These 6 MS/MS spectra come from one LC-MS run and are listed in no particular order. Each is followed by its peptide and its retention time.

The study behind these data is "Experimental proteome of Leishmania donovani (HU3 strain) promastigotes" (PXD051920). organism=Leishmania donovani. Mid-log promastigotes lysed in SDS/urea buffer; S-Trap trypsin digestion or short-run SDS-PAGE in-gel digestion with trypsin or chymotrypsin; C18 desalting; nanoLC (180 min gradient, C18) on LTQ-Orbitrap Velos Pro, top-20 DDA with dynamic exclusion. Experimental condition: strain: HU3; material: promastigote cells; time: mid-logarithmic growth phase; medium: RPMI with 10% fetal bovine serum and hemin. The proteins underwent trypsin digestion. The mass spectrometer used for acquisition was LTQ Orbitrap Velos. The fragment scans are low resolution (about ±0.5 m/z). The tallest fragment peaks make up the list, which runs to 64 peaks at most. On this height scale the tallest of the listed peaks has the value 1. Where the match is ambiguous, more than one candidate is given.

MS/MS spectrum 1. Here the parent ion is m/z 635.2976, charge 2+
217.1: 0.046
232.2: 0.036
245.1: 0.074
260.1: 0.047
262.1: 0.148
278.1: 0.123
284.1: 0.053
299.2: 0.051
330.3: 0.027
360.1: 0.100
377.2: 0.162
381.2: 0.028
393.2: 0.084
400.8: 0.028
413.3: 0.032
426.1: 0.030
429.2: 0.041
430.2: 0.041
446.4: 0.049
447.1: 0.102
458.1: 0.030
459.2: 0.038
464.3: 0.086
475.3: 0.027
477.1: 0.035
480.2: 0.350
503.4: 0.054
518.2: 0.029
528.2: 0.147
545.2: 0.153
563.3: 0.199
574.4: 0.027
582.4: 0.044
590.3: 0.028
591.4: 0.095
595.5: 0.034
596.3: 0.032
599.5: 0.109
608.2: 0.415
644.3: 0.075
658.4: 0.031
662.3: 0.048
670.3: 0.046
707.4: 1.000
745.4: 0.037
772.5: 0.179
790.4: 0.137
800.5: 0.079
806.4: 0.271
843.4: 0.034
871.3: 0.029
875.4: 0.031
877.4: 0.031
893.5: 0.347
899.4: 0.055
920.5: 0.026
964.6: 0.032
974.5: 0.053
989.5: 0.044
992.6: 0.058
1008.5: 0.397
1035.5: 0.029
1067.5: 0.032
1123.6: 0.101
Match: FNDSVVQSDMK (0.99)
Interpreted peaks: 245.1: b2-NH3, 260.1: y2-H2O, 262.1: b2, 278.1: y2, 360.1: b3-NH3, 377.2: b3, 393.2: y3, 447.1: b4-NH3, 464.3: b4, 480.2: y4, 545.2: b5-H2O, 563.3: b5, 590.3: y5-H2O, 608.2: y5, 644.3: b6-H2O, 662.3: b6, 707.4: y6, 772.5: b7-H2O, 790.4: b7, 806.4: y7, 875.4: y8-H2O, 877.4: b8, 893.5: y8, 992.6: b9, 1008.5: y9, 1123.6: b10
Recorded at 76.4 min

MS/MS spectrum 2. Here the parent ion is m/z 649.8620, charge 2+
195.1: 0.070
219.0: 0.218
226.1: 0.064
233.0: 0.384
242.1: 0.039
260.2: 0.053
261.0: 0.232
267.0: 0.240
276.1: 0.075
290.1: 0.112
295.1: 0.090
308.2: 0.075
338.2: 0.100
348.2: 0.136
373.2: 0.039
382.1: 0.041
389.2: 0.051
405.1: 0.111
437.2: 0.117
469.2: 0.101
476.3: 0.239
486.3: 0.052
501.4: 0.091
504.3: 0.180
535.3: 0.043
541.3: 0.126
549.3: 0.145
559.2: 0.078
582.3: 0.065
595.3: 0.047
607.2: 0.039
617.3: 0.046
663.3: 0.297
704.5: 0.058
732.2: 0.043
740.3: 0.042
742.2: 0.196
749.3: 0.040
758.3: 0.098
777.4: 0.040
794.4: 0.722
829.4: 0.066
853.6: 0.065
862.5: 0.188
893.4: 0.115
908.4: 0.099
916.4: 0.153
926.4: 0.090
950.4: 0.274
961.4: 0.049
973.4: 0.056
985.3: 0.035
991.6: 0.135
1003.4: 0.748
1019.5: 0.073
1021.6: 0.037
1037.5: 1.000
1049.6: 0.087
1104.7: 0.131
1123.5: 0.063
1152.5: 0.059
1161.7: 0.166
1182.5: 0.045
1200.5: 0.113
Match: HGIEGTYPALLK (0.99)
Interpreted peaks: 195.1: b2, 260.2: y2, 290.1: b3-H2O, 308.2: b3, 373.2: y3, 437.2: b4, 476.3: b5-H2O, 541.3: y5, 595.3: b6, 704.5: y6, 740.3: b7-H2O, 758.3: b7, 862.5: y8, 908.4: b9-H2O, 926.4: b9, 991.6: y9, 1021.6: b10-H2O, 1104.7: y10, 1161.7: y11
Recorded at 98.3 min

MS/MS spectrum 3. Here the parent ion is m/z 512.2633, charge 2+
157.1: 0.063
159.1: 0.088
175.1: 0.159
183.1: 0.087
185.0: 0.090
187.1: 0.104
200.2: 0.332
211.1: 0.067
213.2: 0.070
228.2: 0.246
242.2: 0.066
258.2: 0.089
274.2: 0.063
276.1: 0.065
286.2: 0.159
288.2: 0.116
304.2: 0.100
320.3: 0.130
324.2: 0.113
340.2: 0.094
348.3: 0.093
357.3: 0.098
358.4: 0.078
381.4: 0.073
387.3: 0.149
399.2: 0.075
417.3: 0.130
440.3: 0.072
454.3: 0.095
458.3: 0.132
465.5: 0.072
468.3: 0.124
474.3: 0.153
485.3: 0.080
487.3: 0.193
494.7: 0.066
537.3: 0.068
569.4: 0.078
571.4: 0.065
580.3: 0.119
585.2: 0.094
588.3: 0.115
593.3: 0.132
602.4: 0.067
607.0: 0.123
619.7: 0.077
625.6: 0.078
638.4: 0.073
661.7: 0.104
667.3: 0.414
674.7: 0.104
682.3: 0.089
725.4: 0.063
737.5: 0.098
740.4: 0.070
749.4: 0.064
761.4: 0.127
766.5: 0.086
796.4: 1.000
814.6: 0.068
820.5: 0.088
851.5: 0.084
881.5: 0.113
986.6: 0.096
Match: NLESYLER (0.99)
Interpreted peaks: 157.1: y1-H2O, 175.1: y1, 200.2: a2, 211.1: b2-NH3, 228.2: b2, 286.2: y2-H2O, 304.2: y2, 340.2: b3-NH3, 357.3: b3, 399.2: y3-H2O, 417.3: y3, 580.3: y4, 667.3: y5, 796.4: y6
Recorded at 107.1 min

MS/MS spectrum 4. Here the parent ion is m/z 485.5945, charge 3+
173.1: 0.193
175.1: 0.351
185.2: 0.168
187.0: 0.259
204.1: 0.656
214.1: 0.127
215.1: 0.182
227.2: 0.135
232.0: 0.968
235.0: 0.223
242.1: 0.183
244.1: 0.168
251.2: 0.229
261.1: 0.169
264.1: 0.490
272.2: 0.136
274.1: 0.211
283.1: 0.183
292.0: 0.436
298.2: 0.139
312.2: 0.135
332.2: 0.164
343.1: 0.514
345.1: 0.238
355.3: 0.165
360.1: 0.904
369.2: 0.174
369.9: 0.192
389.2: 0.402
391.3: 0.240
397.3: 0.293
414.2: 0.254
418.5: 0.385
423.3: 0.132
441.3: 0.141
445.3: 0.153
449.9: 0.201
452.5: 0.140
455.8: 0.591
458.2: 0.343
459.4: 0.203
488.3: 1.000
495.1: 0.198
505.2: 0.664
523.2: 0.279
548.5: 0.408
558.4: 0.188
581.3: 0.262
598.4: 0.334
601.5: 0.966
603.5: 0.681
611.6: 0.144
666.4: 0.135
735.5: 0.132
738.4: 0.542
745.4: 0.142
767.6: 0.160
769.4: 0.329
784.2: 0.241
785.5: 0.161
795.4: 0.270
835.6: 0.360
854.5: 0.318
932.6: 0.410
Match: C[+57.0215]AQYPPHLVTLR (0.99)
Interpreted peaks: 175.1: y1, 204.1: a2, 214.1: b2-H2O, 232.0: b2, 343.1: b3-NH3, 360.1: b3, 369.9: y6++, 389.2: y3, 418.5: y7++, 488.3: y4, 505.2: b4-H2O, 523.2: b4, 548.5: y9++, 601.5: y5, 738.4: y6, 835.6: y7, 932.6: y8
Recorded at 91.2 min

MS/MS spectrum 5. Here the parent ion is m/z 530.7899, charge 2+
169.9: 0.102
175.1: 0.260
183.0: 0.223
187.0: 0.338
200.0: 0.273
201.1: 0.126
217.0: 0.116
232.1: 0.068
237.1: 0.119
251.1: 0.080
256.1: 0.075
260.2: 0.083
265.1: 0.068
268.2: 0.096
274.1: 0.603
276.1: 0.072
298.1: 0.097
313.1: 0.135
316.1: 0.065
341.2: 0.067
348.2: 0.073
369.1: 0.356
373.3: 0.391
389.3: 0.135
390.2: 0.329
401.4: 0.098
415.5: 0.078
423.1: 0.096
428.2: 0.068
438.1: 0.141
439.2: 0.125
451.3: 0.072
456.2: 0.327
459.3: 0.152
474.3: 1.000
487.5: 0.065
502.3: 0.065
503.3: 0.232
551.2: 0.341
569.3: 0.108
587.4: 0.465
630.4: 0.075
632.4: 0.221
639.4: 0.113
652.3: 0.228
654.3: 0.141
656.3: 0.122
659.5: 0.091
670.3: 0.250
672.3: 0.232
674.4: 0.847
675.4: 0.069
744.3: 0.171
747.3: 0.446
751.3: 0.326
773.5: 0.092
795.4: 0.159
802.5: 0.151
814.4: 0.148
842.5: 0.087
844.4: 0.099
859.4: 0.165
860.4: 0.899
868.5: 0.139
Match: EAGESLTVVR (0.99)
Interpreted peaks: 175.1: y1, 183.0: b2-H2O, 201.1: b2, 256.1: y2-H2O, 274.1: y2, 369.1: b4-H2O, 373.3: y3, 456.2: b5-H2O, 474.3: y4, 569.3: b6-H2O, 587.4: y5, 670.3: b7-H2O, 674.4: y6, 675.4: y6 isotope, 842.5: y8-H2O, 860.4: y8, 868.5: b9-H2O
Recorded at 60.7 min

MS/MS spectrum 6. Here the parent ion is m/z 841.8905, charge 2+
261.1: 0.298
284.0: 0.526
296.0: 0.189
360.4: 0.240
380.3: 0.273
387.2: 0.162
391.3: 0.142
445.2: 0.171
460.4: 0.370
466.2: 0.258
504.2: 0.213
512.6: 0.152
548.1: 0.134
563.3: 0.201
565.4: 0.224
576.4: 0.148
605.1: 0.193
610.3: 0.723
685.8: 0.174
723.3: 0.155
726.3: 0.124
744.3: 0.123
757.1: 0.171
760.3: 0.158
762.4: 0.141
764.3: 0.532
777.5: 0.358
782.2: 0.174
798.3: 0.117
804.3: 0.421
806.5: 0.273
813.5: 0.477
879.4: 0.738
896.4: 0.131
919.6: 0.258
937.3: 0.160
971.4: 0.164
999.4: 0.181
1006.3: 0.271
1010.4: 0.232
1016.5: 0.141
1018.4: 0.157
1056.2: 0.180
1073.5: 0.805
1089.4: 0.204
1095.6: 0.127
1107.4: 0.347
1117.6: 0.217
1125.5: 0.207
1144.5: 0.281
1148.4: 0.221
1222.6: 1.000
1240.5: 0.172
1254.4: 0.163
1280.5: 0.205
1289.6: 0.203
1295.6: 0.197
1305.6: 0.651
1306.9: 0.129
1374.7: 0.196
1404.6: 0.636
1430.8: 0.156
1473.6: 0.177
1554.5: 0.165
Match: [-17.0265]-QLAENAGHDSTDTVNK (0.99)
Interpreted peaks: 261.1: y2, 296.0: b3, 360.4: y3, 460.4: b9++, 576.4: y5, 610.3: b6, 764.3: y7, 777.5: y15-H2O++, 804.3: b8, 879.4: y8, 999.4: y9-NH3, 1006.3: b10, 1016.5: y9, 1073.5: y10, 1089.4: b11-H2O, 1107.4: b11, 1144.5: y11, 1222.6: b12, 1240.5: y12-H2O, 1305.6: b13-H2O, 1404.6: b14-H2O
Recorded at 55.2 min